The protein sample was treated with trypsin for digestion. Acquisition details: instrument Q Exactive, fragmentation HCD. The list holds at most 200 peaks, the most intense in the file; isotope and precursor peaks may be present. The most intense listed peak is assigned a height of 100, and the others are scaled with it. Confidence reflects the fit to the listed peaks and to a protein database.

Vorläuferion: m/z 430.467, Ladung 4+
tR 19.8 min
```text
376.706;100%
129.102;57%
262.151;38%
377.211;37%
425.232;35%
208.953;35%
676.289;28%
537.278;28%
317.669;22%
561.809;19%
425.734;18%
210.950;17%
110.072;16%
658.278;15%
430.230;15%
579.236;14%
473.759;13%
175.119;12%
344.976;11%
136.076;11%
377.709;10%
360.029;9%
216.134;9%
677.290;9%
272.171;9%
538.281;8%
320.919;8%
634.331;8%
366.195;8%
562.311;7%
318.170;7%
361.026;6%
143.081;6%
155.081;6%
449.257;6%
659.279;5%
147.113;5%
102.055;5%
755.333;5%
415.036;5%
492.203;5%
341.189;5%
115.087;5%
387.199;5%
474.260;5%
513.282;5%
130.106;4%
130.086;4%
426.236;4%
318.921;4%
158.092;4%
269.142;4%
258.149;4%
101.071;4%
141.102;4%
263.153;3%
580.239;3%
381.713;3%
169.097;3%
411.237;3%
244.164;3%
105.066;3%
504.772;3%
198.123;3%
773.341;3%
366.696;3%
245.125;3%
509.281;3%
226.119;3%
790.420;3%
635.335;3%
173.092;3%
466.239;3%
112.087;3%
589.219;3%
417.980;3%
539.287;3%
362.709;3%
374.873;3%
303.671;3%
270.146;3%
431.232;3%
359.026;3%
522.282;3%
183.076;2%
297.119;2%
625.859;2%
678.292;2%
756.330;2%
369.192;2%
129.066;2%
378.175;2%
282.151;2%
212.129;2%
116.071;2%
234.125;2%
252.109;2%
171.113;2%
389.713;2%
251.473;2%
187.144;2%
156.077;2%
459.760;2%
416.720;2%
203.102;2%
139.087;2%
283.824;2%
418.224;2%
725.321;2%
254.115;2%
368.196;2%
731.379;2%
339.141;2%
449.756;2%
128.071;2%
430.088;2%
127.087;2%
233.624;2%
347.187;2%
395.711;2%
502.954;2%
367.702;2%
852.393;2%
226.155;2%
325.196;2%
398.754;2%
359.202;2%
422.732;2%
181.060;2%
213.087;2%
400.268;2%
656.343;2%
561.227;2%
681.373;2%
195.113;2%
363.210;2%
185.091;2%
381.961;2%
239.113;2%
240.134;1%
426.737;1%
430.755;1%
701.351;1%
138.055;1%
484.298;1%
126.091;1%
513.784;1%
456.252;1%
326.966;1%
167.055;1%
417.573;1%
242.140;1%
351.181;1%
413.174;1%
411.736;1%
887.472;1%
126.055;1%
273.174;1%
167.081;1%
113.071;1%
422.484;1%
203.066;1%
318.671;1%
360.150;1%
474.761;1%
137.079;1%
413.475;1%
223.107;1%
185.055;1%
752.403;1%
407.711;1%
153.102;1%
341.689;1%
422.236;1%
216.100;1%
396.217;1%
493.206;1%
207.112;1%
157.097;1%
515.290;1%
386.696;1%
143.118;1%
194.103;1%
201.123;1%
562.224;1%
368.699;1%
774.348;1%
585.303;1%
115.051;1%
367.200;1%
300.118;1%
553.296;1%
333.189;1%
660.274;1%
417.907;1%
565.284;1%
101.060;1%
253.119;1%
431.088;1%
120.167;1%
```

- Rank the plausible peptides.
  SKPDRPAPPPPSDDSR
Est. probability: 99%

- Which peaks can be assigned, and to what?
  y1 (175.119); y2 (262.151); y4 (492.203); y5 (579.236); y6 (676.289); y7 (773.341); b2 (216.134); b3 2+ (157.097); b6 (681.373); b6 2+ (341.189); b7 (752.403); b7 2+ (376.706); b7 3+ (251.473); b8 2+ (425.232); b8 3+ (283.824); b9 2+ (473.759); b10 2+ (522.282); y1-NH3 (158.092); y2-NH3 (245.125); y3-NH3 (360.150); y5-H2O (561.227); y6-H2O (658.278); y7-H2O (755.333); b2-H2O (198.123); b7-NH3 2+ (368.196); b8-NH3 2+ (416.720); b10-H2O 2+ (513.282); b11-H2O 2+ (561.809); int. PA-CO (141.102); int. PS-H2O (167.081); int. PA (169.097); int. SD-H2O (185.055); int. PS (185.091); int. PP (195.113); int. SD (203.066); int. PD (213.087); int. KP (226.155); int. PSD (300.118); int. RPA (325.196); int. PDRP (466.239); int. PDRPA (537.278); int. PDRPAP (634.331); imm R-NH3 (112.087); y2 isotope (263.153); b6 2+ isotope (341.689); b7-NH3 2+ isotope (368.699); b7 2+ isotope (377.211); b7 2+ 2nd isotope (377.709); b8 2+ isotope (425.734); b8 2+ 2nd isotope (426.236); b8 2+ 3rd isotope (426.737); b9 2+ isotope (474.260); b9 2+ 2nd isotope (474.761); y4 isotope (493.206); b10-H2O 2+ isotope (513.784); int. PDRPA isotope (538.281); int. PDRPA 2nd isotope (539.287); b11-H2O 2+ isotope (562.311); y5 isotope (580.239); int. PDRPAP isotope (635.335); y6-H2O isotope (659.279); y6 isotope (677.290); y6 2nd isotope (678.292); y7-H2O isotope (756.330); y7 isotope (774.348)

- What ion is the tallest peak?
  m/z 376.706: b7 2+, the first 7 residues (SKPDRPA), charge 2+.

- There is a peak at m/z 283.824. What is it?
  The signal at m/z 283.824 is annotated b8 3+: the first 8 residues (SKPDRPAP), charge 3+.